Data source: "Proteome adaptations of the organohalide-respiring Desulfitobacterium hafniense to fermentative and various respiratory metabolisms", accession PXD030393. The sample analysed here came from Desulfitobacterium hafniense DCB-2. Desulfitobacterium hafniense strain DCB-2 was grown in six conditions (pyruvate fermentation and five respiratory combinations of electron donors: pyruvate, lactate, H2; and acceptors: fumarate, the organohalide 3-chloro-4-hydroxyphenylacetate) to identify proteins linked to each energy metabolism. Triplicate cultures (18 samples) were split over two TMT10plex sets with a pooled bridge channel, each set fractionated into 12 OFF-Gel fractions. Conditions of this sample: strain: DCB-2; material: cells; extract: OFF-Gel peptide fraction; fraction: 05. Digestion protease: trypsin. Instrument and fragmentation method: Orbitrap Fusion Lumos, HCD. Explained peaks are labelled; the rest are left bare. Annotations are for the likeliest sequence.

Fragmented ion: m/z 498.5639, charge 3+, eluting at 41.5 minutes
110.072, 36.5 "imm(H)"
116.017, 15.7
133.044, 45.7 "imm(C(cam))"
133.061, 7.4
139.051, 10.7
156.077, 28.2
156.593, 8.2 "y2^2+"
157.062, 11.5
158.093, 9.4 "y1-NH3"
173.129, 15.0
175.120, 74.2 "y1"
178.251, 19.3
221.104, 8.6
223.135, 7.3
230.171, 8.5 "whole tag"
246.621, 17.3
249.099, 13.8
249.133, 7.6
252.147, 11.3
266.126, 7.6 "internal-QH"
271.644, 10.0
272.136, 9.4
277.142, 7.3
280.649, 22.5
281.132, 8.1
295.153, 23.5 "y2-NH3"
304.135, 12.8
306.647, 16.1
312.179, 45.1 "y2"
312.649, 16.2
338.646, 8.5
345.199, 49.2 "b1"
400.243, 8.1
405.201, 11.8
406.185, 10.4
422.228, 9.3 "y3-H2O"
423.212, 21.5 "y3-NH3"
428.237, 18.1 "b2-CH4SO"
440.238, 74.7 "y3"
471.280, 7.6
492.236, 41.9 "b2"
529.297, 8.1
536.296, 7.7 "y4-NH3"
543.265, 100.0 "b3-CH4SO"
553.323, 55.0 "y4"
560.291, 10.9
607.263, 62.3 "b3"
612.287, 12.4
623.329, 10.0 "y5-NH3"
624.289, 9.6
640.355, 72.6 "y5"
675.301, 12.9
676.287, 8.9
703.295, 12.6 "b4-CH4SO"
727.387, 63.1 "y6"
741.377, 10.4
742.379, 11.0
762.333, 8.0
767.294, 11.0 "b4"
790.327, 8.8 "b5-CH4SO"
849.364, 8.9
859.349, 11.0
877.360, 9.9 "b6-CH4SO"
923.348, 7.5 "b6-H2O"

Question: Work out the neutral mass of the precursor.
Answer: Taking the proton mass 1.00728 off the m/z and then multiplying by 3 gives 1492.670 Da.

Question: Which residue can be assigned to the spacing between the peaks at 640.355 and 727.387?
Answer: Subtraction gives 87.032, which matches the residue mass of serine (S) (87.032).

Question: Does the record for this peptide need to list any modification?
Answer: Yep: a TMT 6/10/11-plex tag on the N-terminus, oxidation on M2 and carbamidomethylation on C4.

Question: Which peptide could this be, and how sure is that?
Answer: [+229.1629]-DM[+15.9949]DC[+57.0215]SSLQHR, 99%